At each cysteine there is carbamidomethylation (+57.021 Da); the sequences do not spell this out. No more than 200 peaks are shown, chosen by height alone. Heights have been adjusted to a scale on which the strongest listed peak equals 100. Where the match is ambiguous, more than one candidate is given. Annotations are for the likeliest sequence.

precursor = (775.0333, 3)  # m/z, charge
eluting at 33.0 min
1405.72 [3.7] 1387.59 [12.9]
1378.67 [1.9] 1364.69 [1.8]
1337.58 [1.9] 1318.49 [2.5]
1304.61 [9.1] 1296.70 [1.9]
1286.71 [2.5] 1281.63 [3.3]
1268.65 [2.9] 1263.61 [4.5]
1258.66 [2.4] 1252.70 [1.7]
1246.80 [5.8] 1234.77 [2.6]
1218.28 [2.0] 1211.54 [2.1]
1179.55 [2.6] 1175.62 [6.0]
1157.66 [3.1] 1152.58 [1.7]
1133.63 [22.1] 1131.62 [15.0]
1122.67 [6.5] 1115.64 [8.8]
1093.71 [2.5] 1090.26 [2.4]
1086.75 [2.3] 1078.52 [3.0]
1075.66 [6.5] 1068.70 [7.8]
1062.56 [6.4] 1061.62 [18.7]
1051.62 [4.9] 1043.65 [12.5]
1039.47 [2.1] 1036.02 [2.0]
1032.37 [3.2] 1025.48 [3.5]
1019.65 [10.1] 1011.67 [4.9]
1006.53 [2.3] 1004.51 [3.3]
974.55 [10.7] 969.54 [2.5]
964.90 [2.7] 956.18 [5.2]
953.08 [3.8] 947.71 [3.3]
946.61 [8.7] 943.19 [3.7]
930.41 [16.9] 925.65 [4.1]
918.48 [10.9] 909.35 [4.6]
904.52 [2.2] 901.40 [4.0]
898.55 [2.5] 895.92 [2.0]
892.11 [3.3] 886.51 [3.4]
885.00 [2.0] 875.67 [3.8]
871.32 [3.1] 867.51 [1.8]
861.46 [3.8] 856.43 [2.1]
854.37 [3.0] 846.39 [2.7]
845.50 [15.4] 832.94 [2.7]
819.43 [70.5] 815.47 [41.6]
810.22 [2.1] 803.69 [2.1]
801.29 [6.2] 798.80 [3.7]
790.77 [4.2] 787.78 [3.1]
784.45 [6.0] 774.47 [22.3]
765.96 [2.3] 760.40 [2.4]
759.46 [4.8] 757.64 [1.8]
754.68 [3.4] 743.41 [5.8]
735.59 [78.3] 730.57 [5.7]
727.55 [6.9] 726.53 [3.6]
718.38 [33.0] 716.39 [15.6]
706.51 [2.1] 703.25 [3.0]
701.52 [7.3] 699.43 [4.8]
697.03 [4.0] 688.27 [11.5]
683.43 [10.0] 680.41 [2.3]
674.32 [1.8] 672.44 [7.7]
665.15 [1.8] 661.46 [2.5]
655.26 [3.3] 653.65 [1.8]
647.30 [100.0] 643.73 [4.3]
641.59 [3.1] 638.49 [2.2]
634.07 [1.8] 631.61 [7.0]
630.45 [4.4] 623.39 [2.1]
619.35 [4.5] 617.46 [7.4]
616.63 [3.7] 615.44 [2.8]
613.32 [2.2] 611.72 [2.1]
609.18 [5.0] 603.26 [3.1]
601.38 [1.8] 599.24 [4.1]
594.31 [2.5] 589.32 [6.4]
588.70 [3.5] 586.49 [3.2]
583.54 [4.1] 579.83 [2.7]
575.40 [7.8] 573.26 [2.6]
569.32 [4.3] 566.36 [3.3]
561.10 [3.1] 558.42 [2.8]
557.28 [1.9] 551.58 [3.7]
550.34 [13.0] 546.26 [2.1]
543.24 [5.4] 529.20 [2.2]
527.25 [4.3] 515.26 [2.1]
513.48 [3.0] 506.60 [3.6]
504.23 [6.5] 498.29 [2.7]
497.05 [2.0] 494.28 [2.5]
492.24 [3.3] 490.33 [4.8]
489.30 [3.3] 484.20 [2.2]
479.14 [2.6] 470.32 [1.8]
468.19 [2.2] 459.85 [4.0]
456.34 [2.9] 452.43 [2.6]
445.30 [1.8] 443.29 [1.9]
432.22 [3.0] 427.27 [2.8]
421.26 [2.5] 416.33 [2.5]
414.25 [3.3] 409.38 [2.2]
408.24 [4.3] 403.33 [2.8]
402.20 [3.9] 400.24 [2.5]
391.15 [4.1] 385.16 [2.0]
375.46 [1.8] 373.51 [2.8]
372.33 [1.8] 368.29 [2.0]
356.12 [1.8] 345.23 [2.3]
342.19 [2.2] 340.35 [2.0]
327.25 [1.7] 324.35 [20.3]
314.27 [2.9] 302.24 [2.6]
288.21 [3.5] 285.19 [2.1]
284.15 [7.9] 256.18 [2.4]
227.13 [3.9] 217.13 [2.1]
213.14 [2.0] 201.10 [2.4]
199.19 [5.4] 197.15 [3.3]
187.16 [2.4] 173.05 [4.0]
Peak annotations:
ion	m/z
y5	550.34
y6 +P	647.30
y6++	324.35
y7 +A	718.38
y8 +T	819.43
y9 +V	918.48
y10 +T	1019.65
b2 +IL	227.13
b4 +FD	489.30
b5 +Q	617.46
b6 +V	716.39
b7 +E	845.50
b8 +E	974.55
b9 +S	1061.62
b11 +GG	1175.62
b12 +E	1304.61
b13 +T	1405.72
y11-NH3	1131.62
b9-H2O	1043.65
b13-H2O	1387.59
a2	199.19
a8	946.61
b7 isotope	846.39
b9 isotope	1062.56
ID: ILFDQVEESGGETVTAPGASCR, probability 0.99
PTMs: only the fixed ones; Calculated monoisotopic mass: 2322.0798 Da; Precursor mass error: -0.7 ppm; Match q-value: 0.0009; Neutral mass: 2322.078 Da; Residues the ladder does not order: F3-D4, G18-R22

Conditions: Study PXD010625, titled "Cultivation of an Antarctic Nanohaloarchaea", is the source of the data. The sample: run type: fraction series; organism: Candidatus Nanohaloarchaeum antarcticus with Halorubrum lacusprofundi (enrichment co-culture); material: cells (whole cell protein extract); extract: SDS-PAGE gel slice, in-gel trypsin digest; fraction: gel slice 95-175 kDa. The enzyme used for digestion was trypsin. Tandem mass spectra were obtained on Orbitrap Fusion Lumos. Fragment masses are of low resolution, good to about 0.5 m/z.